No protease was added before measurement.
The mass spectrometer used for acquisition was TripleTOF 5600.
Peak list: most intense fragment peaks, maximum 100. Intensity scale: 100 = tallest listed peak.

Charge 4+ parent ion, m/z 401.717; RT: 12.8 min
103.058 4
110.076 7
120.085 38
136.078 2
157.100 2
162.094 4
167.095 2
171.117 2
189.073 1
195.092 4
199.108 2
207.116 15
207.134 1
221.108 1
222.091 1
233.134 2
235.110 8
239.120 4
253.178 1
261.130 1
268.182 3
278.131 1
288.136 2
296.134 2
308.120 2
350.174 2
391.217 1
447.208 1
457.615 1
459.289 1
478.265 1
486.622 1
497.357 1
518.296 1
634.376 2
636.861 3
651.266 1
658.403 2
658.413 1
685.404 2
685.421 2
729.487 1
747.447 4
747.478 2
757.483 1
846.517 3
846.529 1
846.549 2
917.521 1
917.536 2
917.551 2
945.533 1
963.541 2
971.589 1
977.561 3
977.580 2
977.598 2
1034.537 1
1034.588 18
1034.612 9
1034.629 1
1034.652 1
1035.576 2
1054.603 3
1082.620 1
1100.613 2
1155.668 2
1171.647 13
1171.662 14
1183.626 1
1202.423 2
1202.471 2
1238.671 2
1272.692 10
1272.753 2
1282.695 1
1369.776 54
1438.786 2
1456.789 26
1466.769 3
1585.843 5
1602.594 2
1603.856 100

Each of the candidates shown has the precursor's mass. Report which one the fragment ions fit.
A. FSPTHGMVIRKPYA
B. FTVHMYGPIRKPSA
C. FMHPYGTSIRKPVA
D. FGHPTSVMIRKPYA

FSPTHGMVIRKPYA, choice A.

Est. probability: 0.99
Ions assigned:
* 120.09 = a_1
* 136.08 = imm Y
* 167.10 = HG-CO internal
* 171.12 = PT-CO internal
* 189.07 = GM internal
* 195.09 = HG internal
* 199.11 = PT internal
* 207.12 = a_2
* 221.11 = TH-H2O internal
* 233.13 = PY-CO internal
* 235.11 = b_2
* 239.12 = TH internal
* 261.13 = PY internal
* 278.13 = THG-H2O internal
* 288.14 = GMV internal
* 296.13 = THG internal
* 350.17 = y_3
* 391.22 = y_10³⁺
* 478.27 = y_4
* 497.36 = VIRK internal
* 634.38 = y_5
* 636.86 = y_11²⁺
* 685.40 = y_12²⁺
* 747.45 = y_6
* 846.52 = y_7
* 977.56 = y_8
* 1034.59 = y_9
* 1171.65 = y_10
* 1272.69 = y_11
* 1369.78 = y_12
* 1438.79 = y_13-H2O
* 1456.79 = y_13
* 1603.86 = prec